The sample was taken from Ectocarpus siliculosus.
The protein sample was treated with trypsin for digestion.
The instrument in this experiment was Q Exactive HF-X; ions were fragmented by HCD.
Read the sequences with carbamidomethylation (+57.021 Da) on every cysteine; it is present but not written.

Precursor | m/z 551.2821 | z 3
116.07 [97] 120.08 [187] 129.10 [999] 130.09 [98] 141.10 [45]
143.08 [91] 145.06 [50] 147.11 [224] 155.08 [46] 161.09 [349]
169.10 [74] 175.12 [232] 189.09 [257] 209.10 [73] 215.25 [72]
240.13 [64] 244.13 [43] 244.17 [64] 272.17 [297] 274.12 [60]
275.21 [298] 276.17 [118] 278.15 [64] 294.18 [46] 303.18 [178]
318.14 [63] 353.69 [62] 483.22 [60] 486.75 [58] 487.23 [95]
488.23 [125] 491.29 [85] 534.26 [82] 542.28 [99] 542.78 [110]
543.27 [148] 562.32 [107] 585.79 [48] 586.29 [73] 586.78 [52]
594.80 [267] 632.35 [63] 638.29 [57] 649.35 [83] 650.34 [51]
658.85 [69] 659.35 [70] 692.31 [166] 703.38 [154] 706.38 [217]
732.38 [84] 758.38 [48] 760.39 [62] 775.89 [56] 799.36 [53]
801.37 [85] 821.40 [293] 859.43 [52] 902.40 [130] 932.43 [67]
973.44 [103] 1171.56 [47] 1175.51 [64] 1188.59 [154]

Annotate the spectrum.
mz,ion
120.08,imm(F)
129.10,y1-H2O
130.09,y1-NH3
141.10,int. PA-CO
143.08,int. AA
145.06,int. GS
147.11,y1
161.09,a2
169.10,int. PA
189.09,b2
240.13,int. PAA
244.13,int. DK
275.21,y2
276.17,int. FK
318.14,b3-H2O
353.69,y7++
483.22,int. PAAQD
491.29,y4
562.32,y5
585.79,y12-H2O++
594.80,y12++
632.35,b6
649.35,y6
658.85,y13++
659.35,y13++ iso1
703.38,b7
706.38,y7
732.38,y14++
775.89,y15++
821.40,y8
932.43,y9-NH3
1171.56,y12-NH3
1188.59,y12

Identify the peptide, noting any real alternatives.
TSFKPAAQDGSATDKK 0.99
Looks chimeric with: KATYGYDQR (2+, m/z 551.27): y1 175.12, y2 303.18, y5 638.29, b7 799.36, y7 902.40, y8 973.44